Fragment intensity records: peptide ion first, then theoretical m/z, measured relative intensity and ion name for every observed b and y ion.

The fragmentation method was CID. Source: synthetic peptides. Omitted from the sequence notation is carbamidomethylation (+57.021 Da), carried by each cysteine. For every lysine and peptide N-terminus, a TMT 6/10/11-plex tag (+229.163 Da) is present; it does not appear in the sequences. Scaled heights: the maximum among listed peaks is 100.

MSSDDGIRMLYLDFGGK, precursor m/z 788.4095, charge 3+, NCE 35
361.211 4 b1
376.276 4 y1
433.297 3 y2
448.243 2 b2
490.319 9 y3
535.275 2 b3
546.271 5 b8 2+
571.326 3 y8 2+
611.792 2 b9 2+
636.847 4 y9 2+
637.387 67 y4
650.302 31 b4
668.334 5 b10 2+
714.897 2 y10 2+
749.865 6 b11 2+
752.414 12 y5
765.329 50 b5
771.439 2 y11 2+
799.950 82 y12 2+
806.407 6 b12 2+
822.350 5 b6
857.463 49 y13 2+
863.921 100 b13 2+
865.498 33 y6
914.977 2 y14 2+
935.434 2 b7
937.455 5 b14 2+
958.493 3 y15 2+
965.966 3 b15 2+
994.476 3 b16 2+
1002.009 11 y16 2+
1028.561 6 y7
1141.646 2 y8
1272.686 4 y9
1726.834 1 b13

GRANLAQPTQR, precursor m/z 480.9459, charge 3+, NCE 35
175.119 29 y1
222.150 5 b2 2+
251.143 7 y4 2+
257.669 2 b3 2+
287.192 3 b1
303.178 4 y2
314.690 11 b4 2+
315.172 5 y5 2+
350.690 2 y6 2+
371.232 12 b5 2+
404.225 7 y3
406.751 24 b6 2+
407.233 11 y7 2+
443.293 4 b2
464.254 7 y8 2+
470.780 100 b7 2+
499.773 2 y9 2+
501.278 75 y4
514.330 3 b3
519.306 10 b8 2+
569.830 26 b9 2+
577.823 1 y10 2+
628.373 4 b4
629.337 24 y5
633.859 59 b10 2+
700.374 23 y6
741.457 3 b5
812.494 8 b6
813.458 7 y7
927.501 2 y8
940.553 11 b7
998.538 2 y9

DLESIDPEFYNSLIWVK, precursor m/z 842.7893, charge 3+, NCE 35
376.276 65 y1
475.344 52 y2
587.324 5 b3
626.369 6 y8 2+
661.423 100 y3
674.356 2 b4
699.903 3 y9 2+
774.508 41 y4
787.440 23 b5
812.950 11 y11 2+
870.464 2 y12 2+
887.592 6 y5
902.467 20 b6
974.624 6 y6
1088.667 2 y7
1128.562 8 b8
1275.631 9 b9
1438.694 5 b10
1527.841 2 y10
1552.737 2 b11
1752.853 2 b13